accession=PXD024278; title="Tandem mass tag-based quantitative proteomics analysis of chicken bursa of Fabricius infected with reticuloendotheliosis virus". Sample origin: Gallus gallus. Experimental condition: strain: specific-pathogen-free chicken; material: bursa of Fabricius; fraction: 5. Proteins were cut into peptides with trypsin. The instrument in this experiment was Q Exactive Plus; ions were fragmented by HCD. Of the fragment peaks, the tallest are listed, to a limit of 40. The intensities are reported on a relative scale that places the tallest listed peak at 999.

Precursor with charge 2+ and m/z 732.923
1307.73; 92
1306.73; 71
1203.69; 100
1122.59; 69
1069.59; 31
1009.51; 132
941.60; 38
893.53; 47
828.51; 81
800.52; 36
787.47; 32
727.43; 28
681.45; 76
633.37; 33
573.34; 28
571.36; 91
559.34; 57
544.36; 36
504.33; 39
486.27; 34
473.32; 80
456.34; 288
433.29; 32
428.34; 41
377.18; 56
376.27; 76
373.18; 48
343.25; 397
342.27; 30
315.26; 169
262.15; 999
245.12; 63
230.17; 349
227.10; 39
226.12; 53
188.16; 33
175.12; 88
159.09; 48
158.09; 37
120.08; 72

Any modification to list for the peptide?
Yes. To be listed: a TMT 6/10/11-plex tag on the N-terminus and deamidation on N8.

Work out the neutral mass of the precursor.
1463.831 Da, i.e. (m/z − 1.00728) × 2.

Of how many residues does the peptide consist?
It has 10 residues.

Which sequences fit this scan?
(+229.16)-ILPQFIFN(+0.98)SR
Probability: 99%

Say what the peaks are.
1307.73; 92 n/a
1306.73; 71 n/a
1203.69; 100 b8
1122.59; 69 y9
1069.59; 31 n/a
1009.51; 132 y8
941.60; 38 b6
893.53; 47 n/a
828.51; 81 b5
800.52; 36 a5
787.47; 32 n/a
727.43; 28 n/a
681.45; 76 b4
633.37; 33 n/a
573.34; 28 n/a
571.36; 91 n/a
559.34; 57 n/a
544.36; 36 n/a
504.33; 39 n/a
486.27; 34 int LPQF
473.32; 80 n/a
456.34; 288 b2
433.29; 32 n/a
428.34; 41 a2
377.18; 56 y3
376.27; 76 n/a
373.18; 48 int PQF
343.25; 397 b1
342.27; 30 n/a
315.26; 169 a1
262.15; 999 y2
245.12; 63 y2-NH3
230.17; 349 cleaved tag
227.10; 39 n/a
226.12; 53 int PQ
188.16; 33 n/a
175.12; 88 y1
159.09; 48 n/a
158.09; 37 y1-NH3
120.08; 72 Imm-F